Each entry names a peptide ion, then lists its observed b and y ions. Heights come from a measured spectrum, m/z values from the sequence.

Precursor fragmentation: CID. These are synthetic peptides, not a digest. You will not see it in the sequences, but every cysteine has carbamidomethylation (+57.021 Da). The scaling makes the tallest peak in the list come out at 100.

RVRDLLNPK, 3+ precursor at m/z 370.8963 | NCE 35
BEGIN PEAKS
| 867.516 | 1 | b7
| 753.473 | 1 | b6
| 699.404 | 1 | y6
| 640.389 | 1 | b5
| 584.377 | 5 | y5
| 527.305 | 3 | b4
| 482.788 | 11 | b8 2+
| 477.790 | 1 | y8 2+
| 471.293 | 4 | y4
| 434.262 | 100 | b7 2+
| 428.256 | 1 | y7 2+
| 412.278 | 10 | b3
| 377.240 | 6 | b6 2+
| 358.208 | 3 | y3
| 350.205 | 3 | y6 2+
| 320.698 | 4 | b5 2+
| 264.156 | 32 | b4 2+
| 256.177 | 1 | b2
| 244.166 | 9 | y2
| 236.150 | 1 | y4 2+
| 206.643 | 3 | b3 2+
| 147.113 | 2 | y1
END PEAKS

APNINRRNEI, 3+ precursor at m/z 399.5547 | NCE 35
BEGIN PEAKS
| 687.390 | 1 | y5
| 666.368 | 1 | b6
| 563.310 | 67 | y9 2+
| 533.281 | 3 | b9 2+
| 531.289 | 1 | y4
| 514.783 | 100 | y8 2+
| 510.267 | 1 | b5
| 468.760 | 1 | b8 2+
| 457.762 | 11 | y7 2+
| 411.738 | 1 | b7 2+
| 401.220 | 1 | y6 2+
| 333.688 | 1 | b6 2+
| 283.140 | 1 | b3
| 266.148 | 1 | y4 2+
| 261.145 | 1 | y2
| 169.097 | 5 | b2
| 132.102 | 1 | y1
END PEAKS

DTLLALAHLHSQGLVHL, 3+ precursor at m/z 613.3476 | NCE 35
BEGIN PEAKS
| 1569.875 | 1 | b15
| 1324.748 | 1 | y12
| 1211.664 | 1 | y11
| 1172.642 | 1 | b11
| 1140.627 | 1 | y10
| 1085.610 | 1 | b10
| 1003.568 | 2 | y9
| 948.551 | 4 | b9
| 890.484 | 5 | y8
| 862.004 | 1 | y16 2+
| 853.970 | 4 | b16 2+
| 835.467 | 4 | b8
| 811.480 | 46 | y15 2+
| 785.441 | 14 | b15 2+
| 754.938 | 67 | y14 2+
| 753.425 | 8 | y7
| 735.907 | 4 | b14 2+
| 698.408 | 100 | b7
| 698.396 | 100 | y13 2+
| 679.365 | 3 | b13 2+
| 666.393 | 1 | y6
| 662.878 | 38 | y12 2+
| 627.371 | 3 | b6
| 606.336 | 9 | y11 2+
| 586.825 | 3 | b11 2+
| 570.817 | 16 | y10 2+
| 543.309 | 4 | b10 2+
| 538.335 | 24 | y5
| 514.287 | 10 | b5
| 502.288 | 5 | y9 2+
| 481.313 | 1 | y4
| 474.779 | 1 | b9 2+
| 445.746 | 2 | y8 2+
| 443.250 | 8 | b4
| 418.237 | 1 | b8 2+
| 377.216 | 1 | y7 2+
| 368.229 | 2 | y3
| 330.166 | 10 | b3
| 269.161 | 6 | y2
| 241.160 | 1 | y4 2+
| 217.082 | 3 | b2
END PEAKS

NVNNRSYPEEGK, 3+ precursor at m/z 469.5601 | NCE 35
BEGIN PEAKS
| 848.401 | 3 | b7
| 809.368 | 1 | y7
| 722.336 | 1 | y6
| 685.338 | 1 | b6
| 646.815 | 3 | y11 2+
| 630.784 | 1 | b11 2+
| 602.273 | 2 | b10 2+
| 598.306 | 15 | b5
| 597.281 | 100 | y10 2+
| 559.272 | 23 | y5
| 540.259 | 3 | y9 2+
| 537.752 | 1 | b9 2+
| 483.238 | 1 | y8 2+
| 462.219 | 1 | y4
| 442.204 | 1 | b4
| 424.704 | 9 | b7 2+
| 405.187 | 1 | y7 2+
| 361.671 | 1 | y6 2+
| 333.177 | 1 | y3
| 328.162 | 1 | b3
| 299.656 | 1 | b5 2+
| 280.140 | 8 | y5 2+
| 214.119 | 10 | b2
| 204.134 | 2 | y2
END PEAKS

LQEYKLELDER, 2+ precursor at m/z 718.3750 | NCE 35
BEGIN PEAKS
| 1322.659 | 1 | y10
| 1261.631 | 5 | b10
| 1194.600 | 37 | y9
| 1132.589 | 100 | b9
| 1065.557 | 42 | y8
| 1017.562 | 8 | b8
| 904.477 | 14 | b7
| 902.494 | 34 | y7
| 775.435 | 35 | b6
| 774.399 | 59 | y6
| 662.351 | 19 | b5
| 661.315 | 41 | y5
| 631.319 | 1 | b10 2+
| 597.804 | 13 | y9 2+
| 566.798 | 1 | b9 2+
| 534.256 | 12 | b4
| 533.282 | 7 | y8 2+
| 532.273 | 18 | y4
| 509.284 | 1 | b8 2+
| 419.188 | 6 | y3
| 388.221 | 1 | b6 2+
| 371.193 | 17 | b3
| 331.161 | 1 | y5 2+
| 304.162 | 100 | y2
| 242.150 | 12 | b2
END PEAKS

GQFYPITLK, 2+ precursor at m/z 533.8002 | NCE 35
BEGIN PEAKS
| 920.488 | 2 | b8
| 881.513 | 100 | y7
| 807.404 | 1 | b7
| 734.445 | 49 | y6
| 706.356 | 3 | b6
| 593.272 | 1 | b5
| 571.381 | 29 | y5
| 505.289 | 1 | y8 2+
| 496.219 | 14 | b4
| 474.329 | 1 | y4
| 441.260 | 3 | y7 2+
| 367.726 | 1 | y6 2+
| 361.245 | 4 | y3
| 333.156 | 19 | b3
| 286.194 | 1 | y5 2+
| 260.197 | 1 | y2
| 186.087 | 23 | b2
END PEAKS

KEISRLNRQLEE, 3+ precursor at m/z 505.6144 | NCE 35
BEGIN PEAKS
| 1238.733 | 1 | b10
| 1144.607 | 1 | y9
| 997.590 | 1 | b8
| 901.474 | 1 | y7
| 841.489 | 1 | b7
| 788.390 | 1 | y6
| 727.446 | 1 | b6
| 693.870 | 100 | y11 2+
| 684.391 | 7 | b11 2+
| 674.347 | 1 | y5
| 629.349 | 50 | y10 2+
| 619.870 | 1 | b10 2+
| 614.362 | 1 | b5
| 572.807 | 6 | y9 2+
| 563.328 | 1 | b9 2+
| 529.291 | 1 | y8 2+
| 518.246 | 1 | y4
| 499.299 | 1 | b8 2+
| 451.241 | 11 | y7 2+
| 390.187 | 1 | y3
| 371.229 | 1 | b3
| 364.227 | 1 | b6 2+
| 307.685 | 1 | b5 2+
| 277.103 | 1 | y2
| 258.145 | 1 | b2
| 229.634 | 1 | b4 2+
| 148.060 | 1 | y1
END PEAKS

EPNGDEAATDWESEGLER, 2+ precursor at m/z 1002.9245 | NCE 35
BEGIN PEAKS
| 1830.730 | 1 | b17
| 1778.746 | 1 | y16
| 1701.688 | 1 | b16
| 1664.703 | 3 | y15
| 1607.682 | 2 | y14
| 1588.603 | 1 | b15
| 1531.582 | 2 | b14
| 1492.655 | 14 | y13
| 1402.539 | 1 | b13
| 1363.612 | 39 | y12
| 1315.507 | 4 | b12
| 1292.575 | 75 | y11
| 1221.538 | 100 | y10
| 1186.465 | 3 | b11
| 1120.491 | 59 | y9
| 1005.464 | 3 | y8
| 1000.385 | 1 | b10
| 938.403 | 5 | y17 2+
| 889.877 | 7 | y16 2+
| 885.358 | 3 | b9
| 832.855 | 3 | y15 2+
| 819.384 | 39 | y7
| 804.345 | 1 | y14 2+
| 784.311 | 3 | b8
| 746.831 | 1 | y13 2+
| 713.274 | 3 | b7
| 690.342 | 63 | y6
| 682.310 | 1 | y12 2+
| 642.237 | 2 | b6
| 611.273 | 1 | y10 2+
| 603.310 | 12 | y5
| 513.194 | 1 | b5
| 474.267 | 25 | y4
| 417.246 | 2 | y3
| 398.167 | 2 | b4
| 341.146 | 1 | b3
| 304.162 | 2 | y2
END PEAKS

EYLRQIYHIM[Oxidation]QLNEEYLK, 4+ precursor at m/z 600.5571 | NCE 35
BEGIN PEAKS
| 1183.566 | 1 | y9
| 1103.563 | 1 | b8
| 1070.512 | 2 | b16 2+
| 1054.054 | 4 | y16 2+
| 1036.531 | 1 | y8
| 997.512 | 1 | y15 2+
| 988.980 | 1 | b15 2+
| 966.504 | 1 | b7
| 924.459 | 1 | b14 2+
| 919.461 | 1 | y14 2+
| 908.472 | 3 | y7
| 859.938 | 3 | b13 2+
| 855.432 | 1 | y13 2+
| 803.441 | 5 | b6
| 802.916 | 4 | b12 2+
| 798.890 | 11 | y12 2+
| 795.388 | 95 | y6
| 757.393 | 2 | y17 3+
| 751.705 | 2 | b17 3+
| 746.374 | 38 | b11 2+
| 717.358 | 1 | y11 2+
| 703.038 | 6 | y16 3+
| 690.357 | 2 | b5
| 682.345 | 20 | b10 2+
| 681.345 | 35 | y5
| 665.344 | 4 | y15 3+
| 659.656 | 5 | b15 3+
| 616.642 | 3 | b14 3+
| 613.310 | 1 | y14 3+
| 592.287 | 100 | y9 2+
| 573.628 | 7 | b13 3+
| 562.298 | 7 | b4
| 552.303 | 19 | y4
| 552.285 | 19 | b8 2+
| 535.613 | 11 | b12 3+
| 532.929 | 1 | y12 3+
| 518.769 | 2 | y8 2+
| 497.919 | 8 | b11 3+
| 478.575 | 1 | y11 3+
| 455.232 | 6 | b10 3+
| 454.740 | 7 | y7 2+
| 423.260 | 9 | y3
| 406.221 | 1 | b9 3+
| 406.197 | 1 | b3
| 402.224 | 1 | b6 2+
| 398.198 | 6 | y6 2+
| 368.526 | 1 | b8 3+
| 345.682 | 1 | b5 2+
| 341.176 | 2 | y5 2+
| 293.113 | 1 | b2
| 281.653 | 1 | b4 2+
| 260.197 | 2 | y2
| 212.134 | 1 | y3 2+
END PEAKS

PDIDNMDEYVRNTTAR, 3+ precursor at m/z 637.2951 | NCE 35
BEGIN PEAKS
| 1192.483 | 1 | b10
| 1109.570 | 2 | y9
| 1093.414 | 1 | b9
| 980.527 | 1 | y8
| 930.351 | 1 | b8
| 906.913 | 61 | y15 2+
| 849.399 | 100 | y14 2+
| 832.865 | 3 | b14 2+
| 817.464 | 3 | y7
| 801.308 | 7 | b7
| 792.857 | 71 | y13 2+
| 782.341 | 1 | b13 2+
| 735.344 | 52 | y12 2+
| 731.817 | 1 | b12 2+
| 718.395 | 1 | y6
| 686.281 | 1 | b6
| 678.322 | 16 | y11 2+
| 674.796 | 1 | b11 2+
| 612.802 | 14 | y10 2+
| 562.294 | 5 | y5
| 555.289 | 33 | y9 2+
| 555.241 | 33 | b5
| 490.767 | 9 | y8 2+
| 448.251 | 1 | y4
| 441.198 | 13 | b4
| 409.236 | 1 | y7 2+
| 359.701 | 4 | y6 2+
| 347.204 | 1 | y3
| 326.171 | 4 | b3
| 246.156 | 1 | y2
| 213.087 | 9 | b2
END PEAKS

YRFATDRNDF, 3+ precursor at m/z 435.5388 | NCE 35
BEGIN PEAKS
| 910.453 | 1 | b7
| 838.369 | 1 | y7
| 767.332 | 6 | y6
| 754.352 | 1 | b6
| 666.284 | 14 | y5
| 639.325 | 2 | b5
| 571.273 | 67 | y9 2+
| 570.265 | 100 | b9 2+
| 551.257 | 4 | y4
| 538.277 | 10 | b4
| 512.752 | 8 | b8 2+
| 493.222 | 1 | y8 2+
| 467.240 | 4 | b3
| 455.730 | 6 | b7 2+
| 395.156 | 2 | y3
| 384.170 | 14 | y6 2+
| 377.680 | 6 | b6 2+
| 333.646 | 3 | y5 2+
| 320.172 | 16 | b2
| 320.166 | 16 | b5 2+
| 281.113 | 4 | y2
| 276.132 | 1 | y4 2+
| 269.642 | 7 | b4 2+
| 234.124 | 1 | b3 2+
| 166.086 | 17 | y1
END PEAKS

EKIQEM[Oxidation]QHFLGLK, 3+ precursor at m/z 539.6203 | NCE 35
BEGIN PEAKS
| 1187.551 | 1 | b9
| 1118.566 | 1 | y9
| 1040.483 | 1 | b8
| 989.524 | 1 | y8
| 903.424 | 1 | b7
| 842.488 | 2 | y7
| 775.365 | 1 | b6
| 744.406 | 1 | y12 2+
| 735.874 | 23 | b12 2+
| 714.430 | 6 | y6
| 680.358 | 100 | y11 2+
| 679.332 | 4 | b11 2+
| 628.330 | 5 | b5
| 623.816 | 32 | y10 2+
| 594.279 | 2 | b9 2+
| 577.371 | 8 | y5
| 559.787 | 12 | y9 2+
| 520.745 | 3 | b8 2+
| 499.287 | 3 | b4
| 495.266 | 26 | y8 2+
| 452.216 | 1 | b7 2+
| 430.302 | 5 | y4
| 388.186 | 1 | b6 2+
| 371.229 | 5 | b3
| 317.218 | 4 | y3
| 314.669 | 1 | b5 2+
| 289.189 | 1 | y5 2+
| 260.197 | 2 | y2
| 258.145 | 3 | b2
| 250.147 | 1 | b4 2+
| 186.118 | 1 | b3 2+
END PEAKS

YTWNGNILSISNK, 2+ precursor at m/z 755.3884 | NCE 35
BEGIN PEAKS
| 1363.664 | 5 | b12
| 1346.706 | 4 | y12
| 1249.621 | 6 | b11
| 1245.659 | 40 | y11
| 1162.589 | 17 | b10
| 1059.579 | 58 | y10
| 1049.505 | 7 | b9
| 962.473 | 20 | b8
| 945.536 | 89 | y9
| 888.515 | 16 | y8
| 849.389 | 16 | b7
| 774.472 | 21 | y7
| 736.305 | 6 | b6
| 673.857 | 16 | y12 2+
| 661.388 | 69 | y6
| 623.333 | 100 | y11 2+
| 622.262 | 4 | b5
| 565.241 | 11 | b4
| 548.304 | 93 | y5
| 530.293 | 3 | y10 2+
| 473.272 | 1 | y9 2+
| 461.272 | 24 | y4
| 451.198 | 2 | b3
| 348.188 | 55 | y3
| 331.198 | 3 | y6 2+
| 265.118 | 7 | b2
| 261.156 | 5 | y2
END PEAKS